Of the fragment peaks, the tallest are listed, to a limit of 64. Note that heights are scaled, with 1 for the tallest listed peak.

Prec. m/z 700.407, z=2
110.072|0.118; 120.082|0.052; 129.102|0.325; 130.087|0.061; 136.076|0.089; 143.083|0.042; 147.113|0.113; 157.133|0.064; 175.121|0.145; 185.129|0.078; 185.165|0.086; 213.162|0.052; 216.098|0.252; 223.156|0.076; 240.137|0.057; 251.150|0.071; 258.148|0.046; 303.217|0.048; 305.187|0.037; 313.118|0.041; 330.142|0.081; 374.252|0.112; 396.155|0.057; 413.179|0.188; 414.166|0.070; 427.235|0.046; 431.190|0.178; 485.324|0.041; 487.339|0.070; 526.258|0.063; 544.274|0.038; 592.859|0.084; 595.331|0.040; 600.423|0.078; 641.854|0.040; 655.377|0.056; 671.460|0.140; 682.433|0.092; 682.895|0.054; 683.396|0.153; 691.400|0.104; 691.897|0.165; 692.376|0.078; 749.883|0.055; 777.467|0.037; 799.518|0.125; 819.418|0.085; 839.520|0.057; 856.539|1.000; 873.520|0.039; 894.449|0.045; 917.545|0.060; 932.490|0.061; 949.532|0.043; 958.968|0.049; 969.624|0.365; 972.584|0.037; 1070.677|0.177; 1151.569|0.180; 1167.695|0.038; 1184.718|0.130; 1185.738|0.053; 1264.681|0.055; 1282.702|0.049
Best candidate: TNNTIGQALLAKR
Match probability: 0.99
Modified residues: none
Molecular formula: C59H106N20O19
Bonds covered: 11 of 12
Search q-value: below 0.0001
Protein: Tryptophan synthase beta chain (trpB, Q6LYI8)
Residues whose order the peaks leave open: T1-N2
Annotated peaks: 157.13: internal AL-CO, 175.12: y1, 185.13: internal AL, 216.10: b2, 303.22: y2, 313.12: b3-NH3, 330.14: b3, 374.25: y3, 413.18: b4-H2O, 414.17: b4-NH3, 431.19: b4, 487.34: y4, 526.26: b5-H2O, 544.27: b5, 592.86: y11^2, 600.42: y5, 671.46: y6, 691.40: parent-H2O^2, 691.90: parent-NH3^2, 799.52: y7, 839.52: y8-NH3, 856.54: y8, 969.62: y9, 1070.68: y10, 1167.70: y11-NH3, 1184.72: y11

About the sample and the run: The study covers Nitratidesulfovibrio vulgaris str. Hildenborough and Methanococcus maripaludis S2. Experimental condition: treatment: monoculture; material: whole cells; medium: CCMA medium, anaerobic, 37 °C; time: stationary phase. Digestion of the proteins employed trypsin. The instrument was Orbitrap Exploris 480, and the fragmentation method was HCD.